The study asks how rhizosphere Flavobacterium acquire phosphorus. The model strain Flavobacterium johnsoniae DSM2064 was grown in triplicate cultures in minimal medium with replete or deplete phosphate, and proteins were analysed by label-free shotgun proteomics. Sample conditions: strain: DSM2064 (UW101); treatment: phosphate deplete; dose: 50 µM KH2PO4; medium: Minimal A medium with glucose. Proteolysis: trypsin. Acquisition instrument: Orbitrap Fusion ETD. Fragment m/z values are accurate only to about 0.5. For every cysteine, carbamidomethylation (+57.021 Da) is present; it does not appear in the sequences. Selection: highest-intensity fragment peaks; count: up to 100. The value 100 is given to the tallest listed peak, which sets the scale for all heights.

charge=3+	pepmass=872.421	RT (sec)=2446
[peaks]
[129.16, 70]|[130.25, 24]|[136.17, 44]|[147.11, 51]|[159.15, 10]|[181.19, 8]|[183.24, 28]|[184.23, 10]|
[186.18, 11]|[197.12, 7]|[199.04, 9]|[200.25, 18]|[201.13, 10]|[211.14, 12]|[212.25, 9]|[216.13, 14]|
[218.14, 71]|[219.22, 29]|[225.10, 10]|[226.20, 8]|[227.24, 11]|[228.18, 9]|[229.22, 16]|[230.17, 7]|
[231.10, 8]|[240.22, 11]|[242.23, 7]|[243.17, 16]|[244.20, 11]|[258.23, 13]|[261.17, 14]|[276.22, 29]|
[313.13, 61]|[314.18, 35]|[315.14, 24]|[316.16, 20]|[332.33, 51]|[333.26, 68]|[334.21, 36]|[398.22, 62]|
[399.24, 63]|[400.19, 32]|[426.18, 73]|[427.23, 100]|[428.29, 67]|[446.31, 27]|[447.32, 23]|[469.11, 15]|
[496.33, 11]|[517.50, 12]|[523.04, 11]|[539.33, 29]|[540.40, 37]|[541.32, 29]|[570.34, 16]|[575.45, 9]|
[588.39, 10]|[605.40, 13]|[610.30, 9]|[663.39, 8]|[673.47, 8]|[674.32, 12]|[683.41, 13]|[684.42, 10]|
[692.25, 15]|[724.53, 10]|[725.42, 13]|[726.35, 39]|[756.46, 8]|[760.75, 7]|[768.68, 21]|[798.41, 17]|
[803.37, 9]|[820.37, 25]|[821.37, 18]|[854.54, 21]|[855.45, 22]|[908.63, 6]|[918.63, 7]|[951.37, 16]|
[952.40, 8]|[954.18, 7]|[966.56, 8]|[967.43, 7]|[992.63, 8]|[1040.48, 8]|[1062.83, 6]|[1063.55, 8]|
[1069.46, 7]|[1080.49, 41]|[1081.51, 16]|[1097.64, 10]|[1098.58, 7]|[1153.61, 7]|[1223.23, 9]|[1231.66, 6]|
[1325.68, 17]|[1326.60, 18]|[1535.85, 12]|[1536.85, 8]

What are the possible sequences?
{"KYQNASQMEPIGDLNKDLMYEK": "firm"}

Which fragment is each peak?
y1-18 129.16
immonium Y 136.17
y1 147.11
y2-18 258.23
y2 276.22
y4 570.34
b5 605.40
y11^2 663.39
b12^2 or b6-18 674.32
y5 683.41
b6 692.25
b19^3 726.35
y13^2 768.68
y6 798.41
b7-17 803.37
b7 820.37
y7-18 908.63
b8 951.37
b8+i 952.40
y8 1040.48
b9-17 1063.55
b9 1080.49
b9+i 1081.51
y9 1153.61
y11 1325.68
y13 1535.85
y13+i 1536.85

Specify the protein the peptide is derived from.
Alpha/beta hydrolase (SAMN02927916_1056, A0ABY0LG76, Flavobacterium anhuiense), residues 355 to 376; the same sequence is also encoded elsewhere (other genes: 1).